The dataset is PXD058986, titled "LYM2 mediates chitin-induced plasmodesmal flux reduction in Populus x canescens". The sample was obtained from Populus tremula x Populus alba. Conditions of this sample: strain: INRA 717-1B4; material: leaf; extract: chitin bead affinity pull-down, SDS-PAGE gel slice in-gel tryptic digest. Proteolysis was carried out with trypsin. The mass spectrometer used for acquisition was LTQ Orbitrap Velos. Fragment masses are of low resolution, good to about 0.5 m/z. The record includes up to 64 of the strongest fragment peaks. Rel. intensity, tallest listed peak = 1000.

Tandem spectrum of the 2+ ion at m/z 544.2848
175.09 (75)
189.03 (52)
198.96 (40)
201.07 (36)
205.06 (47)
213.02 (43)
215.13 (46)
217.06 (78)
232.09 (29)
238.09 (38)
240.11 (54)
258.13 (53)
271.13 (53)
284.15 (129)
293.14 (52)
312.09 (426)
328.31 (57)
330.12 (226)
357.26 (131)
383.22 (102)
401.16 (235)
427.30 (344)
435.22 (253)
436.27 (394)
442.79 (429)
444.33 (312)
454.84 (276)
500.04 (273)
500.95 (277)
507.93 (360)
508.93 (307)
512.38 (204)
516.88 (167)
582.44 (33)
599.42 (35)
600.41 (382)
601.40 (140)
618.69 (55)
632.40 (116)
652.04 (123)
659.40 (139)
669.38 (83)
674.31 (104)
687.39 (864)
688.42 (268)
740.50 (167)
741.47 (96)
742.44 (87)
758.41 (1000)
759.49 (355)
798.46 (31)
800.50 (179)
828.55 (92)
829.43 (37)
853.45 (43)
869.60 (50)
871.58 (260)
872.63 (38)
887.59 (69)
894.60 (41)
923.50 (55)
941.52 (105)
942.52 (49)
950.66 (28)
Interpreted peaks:
- 357.26: y3 +PIK
- 600.41: y6 +GEG
- 687.39: y7 +S
- 758.41: y8 +A
- 871.58: y9 +I
- 436.27: y9++
- 217.06: b2 +DT
- 330.12: b3 +I
- 401.16: b4 +A
- 674.31: b7 +SGE
- 828.55: b9 +GP
- 941.52: b10 +I
- 582.44: y6-H2O
- 669.38: y7-H2O
- 740.50: y8-H2O
- 853.45: y9-H2O
- 198.96: b2-H2O
- 312.09: b3-H2O
- 383.22: b4-H2O
- 923.50: b10-H2O
- 189.03: a2
- 601.40: y6 M+1
- 688.42: y7 M+1
- 741.47: y8-H2O M+1
- 759.49: y8 M+1
- 829.43: b9 M+1
- 872.63: y9 M+1
- 942.52: b10 M+1
Proposed sequence: DTIASGEGPIK
ID confidence: firm, 99%
Modified residues: none
Molecular formula: C46H78N12O18
Error: -0.6 ppm
Cleavages seen: 8 of 10
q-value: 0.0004
Neutral mass: 1086.555 Da